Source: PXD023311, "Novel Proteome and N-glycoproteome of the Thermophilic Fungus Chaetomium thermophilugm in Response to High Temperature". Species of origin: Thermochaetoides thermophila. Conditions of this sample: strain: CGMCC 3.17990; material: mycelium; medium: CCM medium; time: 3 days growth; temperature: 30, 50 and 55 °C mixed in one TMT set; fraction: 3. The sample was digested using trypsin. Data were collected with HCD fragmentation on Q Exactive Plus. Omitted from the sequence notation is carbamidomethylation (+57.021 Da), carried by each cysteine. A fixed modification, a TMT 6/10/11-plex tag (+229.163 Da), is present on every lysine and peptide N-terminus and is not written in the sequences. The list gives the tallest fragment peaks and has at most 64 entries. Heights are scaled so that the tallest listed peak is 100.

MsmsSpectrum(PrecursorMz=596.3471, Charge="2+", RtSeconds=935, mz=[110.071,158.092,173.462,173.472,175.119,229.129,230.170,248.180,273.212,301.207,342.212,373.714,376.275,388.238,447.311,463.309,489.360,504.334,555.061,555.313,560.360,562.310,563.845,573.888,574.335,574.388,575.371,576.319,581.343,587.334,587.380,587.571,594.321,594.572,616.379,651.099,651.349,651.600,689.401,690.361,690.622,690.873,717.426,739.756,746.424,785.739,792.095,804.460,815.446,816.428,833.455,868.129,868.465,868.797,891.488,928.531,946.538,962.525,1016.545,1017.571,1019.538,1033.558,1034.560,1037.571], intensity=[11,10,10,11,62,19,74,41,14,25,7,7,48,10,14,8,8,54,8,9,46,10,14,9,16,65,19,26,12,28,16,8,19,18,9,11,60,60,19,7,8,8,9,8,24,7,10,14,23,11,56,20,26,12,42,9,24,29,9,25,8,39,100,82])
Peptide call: ASSTLGSLAR
Assignment confidence: near certain
Lower-ranked matches: nothing close
Mods: only the fixed ones
Formula: C47[13C]4H91N14[15N]O17
Monoisotopic mass: 1190.6822 Da
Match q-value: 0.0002
Protein: GPI transamidase component PIG-S-like protein (CTHT_0047690, G0SAT3)
Protein positions: 464-473
Order not fixed by the main ion series: none
Peak assignments: tag ion (230.170), y1+ (175.119), b7+ (833.455), y9+ (891.488), b4+ (576.319), b1+ (301.207), b9+ (1017.571), b8+ (946.538), b6+ (746.424), b7-H2O+ (815.446), y2-NH3+ (229.129), b5+ (689.401), a1+ (273.212), y8+ (804.460), b2+ (388.238), y1-NH3+ (158.092), y7+ (717.426), y6+ (616.379), b8-H2O+ (928.531), y3-NH3+ (342.212)